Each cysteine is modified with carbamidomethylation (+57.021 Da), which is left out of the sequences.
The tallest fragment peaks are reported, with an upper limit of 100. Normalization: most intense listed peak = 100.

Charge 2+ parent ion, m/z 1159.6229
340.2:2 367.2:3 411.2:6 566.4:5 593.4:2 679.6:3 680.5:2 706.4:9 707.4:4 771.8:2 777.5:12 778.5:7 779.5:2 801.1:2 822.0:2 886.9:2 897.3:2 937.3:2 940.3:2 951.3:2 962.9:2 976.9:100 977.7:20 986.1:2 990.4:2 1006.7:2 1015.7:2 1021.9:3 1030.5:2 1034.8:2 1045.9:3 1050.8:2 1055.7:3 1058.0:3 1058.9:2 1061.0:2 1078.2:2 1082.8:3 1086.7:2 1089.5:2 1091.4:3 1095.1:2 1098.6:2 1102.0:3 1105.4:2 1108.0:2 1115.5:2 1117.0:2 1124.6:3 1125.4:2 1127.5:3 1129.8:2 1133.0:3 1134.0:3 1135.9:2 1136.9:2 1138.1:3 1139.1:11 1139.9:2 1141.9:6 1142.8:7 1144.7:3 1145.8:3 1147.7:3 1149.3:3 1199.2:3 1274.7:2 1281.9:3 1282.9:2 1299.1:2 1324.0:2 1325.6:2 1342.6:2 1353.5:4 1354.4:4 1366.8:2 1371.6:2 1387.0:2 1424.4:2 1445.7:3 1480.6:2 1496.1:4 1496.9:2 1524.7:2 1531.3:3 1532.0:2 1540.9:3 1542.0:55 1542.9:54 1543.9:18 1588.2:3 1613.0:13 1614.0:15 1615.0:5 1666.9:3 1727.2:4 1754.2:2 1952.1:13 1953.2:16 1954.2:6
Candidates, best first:
* (+26.02)-LAGVPELAPYFNEIVISGAFGK (40%)
Measured neutral mass: 2317.231 Da
Peak identities: y6 at 566.4, y7 at 679.6, y8 at 778.5, y14 at 1542.0, y15 at 1613.0, y18 at 1952.1, y18^2+ at 976.9, b6 at 593.4, b7 at 706.4, b8 at 777.5, b14 at 1540.9, b7 M+1 at 707.4, y8 M+1 at 779.5, y14 M+1 at 1542.9, y15 M+1 at 1614.0, y18 M+1 at 1953.2

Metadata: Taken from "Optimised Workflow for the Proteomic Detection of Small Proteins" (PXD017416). Sample source (organism): Bacillus subtilis subsp. subtilis str. 168. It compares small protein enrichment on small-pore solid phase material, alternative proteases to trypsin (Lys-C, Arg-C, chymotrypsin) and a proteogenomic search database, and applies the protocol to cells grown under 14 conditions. The sample: strain: 168 trp+; material: cells (intracellular proteins); extract: Lys-C digest; method: LTQ Orbitrap Elite, CID. Digested with trypsin. Fragmentation method: CID. Expect fragment mass errors of up to 0.5 m/z.